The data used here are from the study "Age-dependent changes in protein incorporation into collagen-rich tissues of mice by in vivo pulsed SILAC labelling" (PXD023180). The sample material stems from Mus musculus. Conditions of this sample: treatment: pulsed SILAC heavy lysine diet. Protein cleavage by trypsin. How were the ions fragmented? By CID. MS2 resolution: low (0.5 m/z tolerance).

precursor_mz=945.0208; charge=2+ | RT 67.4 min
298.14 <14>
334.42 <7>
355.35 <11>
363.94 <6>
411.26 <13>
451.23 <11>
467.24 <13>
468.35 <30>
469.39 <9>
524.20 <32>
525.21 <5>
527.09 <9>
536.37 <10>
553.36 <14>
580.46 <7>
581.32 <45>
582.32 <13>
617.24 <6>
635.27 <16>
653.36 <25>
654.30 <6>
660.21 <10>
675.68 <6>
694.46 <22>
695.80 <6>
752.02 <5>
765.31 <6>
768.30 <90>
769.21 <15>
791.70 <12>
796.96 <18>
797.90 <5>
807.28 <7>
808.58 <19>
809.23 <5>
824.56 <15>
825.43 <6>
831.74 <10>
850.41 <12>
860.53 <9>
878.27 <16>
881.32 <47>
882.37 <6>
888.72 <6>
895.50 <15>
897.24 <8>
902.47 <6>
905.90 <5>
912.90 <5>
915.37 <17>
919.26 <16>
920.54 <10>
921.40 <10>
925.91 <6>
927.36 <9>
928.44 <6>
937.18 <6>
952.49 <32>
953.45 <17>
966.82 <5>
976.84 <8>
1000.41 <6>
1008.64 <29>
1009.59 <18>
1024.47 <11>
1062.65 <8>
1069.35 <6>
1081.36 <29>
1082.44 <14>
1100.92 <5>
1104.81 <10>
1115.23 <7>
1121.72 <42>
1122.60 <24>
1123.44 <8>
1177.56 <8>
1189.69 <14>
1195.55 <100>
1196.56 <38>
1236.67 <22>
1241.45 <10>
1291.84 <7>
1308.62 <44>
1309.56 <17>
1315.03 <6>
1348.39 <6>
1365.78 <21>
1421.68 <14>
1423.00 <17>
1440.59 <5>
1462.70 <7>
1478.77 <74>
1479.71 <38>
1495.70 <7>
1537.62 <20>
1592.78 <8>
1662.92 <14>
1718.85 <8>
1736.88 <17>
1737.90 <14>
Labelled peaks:
467.24	y4
524.20	y5
653.36	y6
768.30	y7
881.32	y8
952.49	y9
1081.36	y10
1195.55	y11
1308.62	y12
1421.68	y13
1478.77	y14
1662.92	y16
298.14	b3
411.26	b4
468.35	b5
581.32	b6
694.46	b7
808.58	b8
1008.64	b10
1121.72	b11
1236.67	b12
1365.78	b13
1736.88	b17
635.27	y6-H2O
1177.56	y11-H2O
920.54	b9-NH3
1718.85	b17-H2O
553.36	a6
469.39	b5 isotope
525.21	y5 isotope
582.32	b6 isotope
654.30	y6 isotope
769.21	y7 isotope
882.37	y8 isotope
953.45	y9 isotope
1009.59	b10 isotope
1082.44	y10 isotope
1122.60	b11 isotope
1196.56	y11 isotope
1309.56	y12 isotope
1479.71	y14 isotope
1737.90	b17 isotope
Peptide candidates:
1) ILAIGLINEALDEGDAQK[Label:13C(6)] (99%)
Modified residues: a heavy SILAC label on K18
Molecular formula: C76[13C]6H139N21O29
Monoisotopic mass: 1888.0249 Da
Mass error: +1.1 ppm
Matched intensity: 68%
Backbone bonds with an ion: 14 of 17
Protein: Ras GTPase-activating-like protein IQGAP1 (Iqgap1, Q9JKF1)
Protein positions: 539-556
Protein's organism: Mus musculus
Residues whose order the peaks leave open: D15-Q17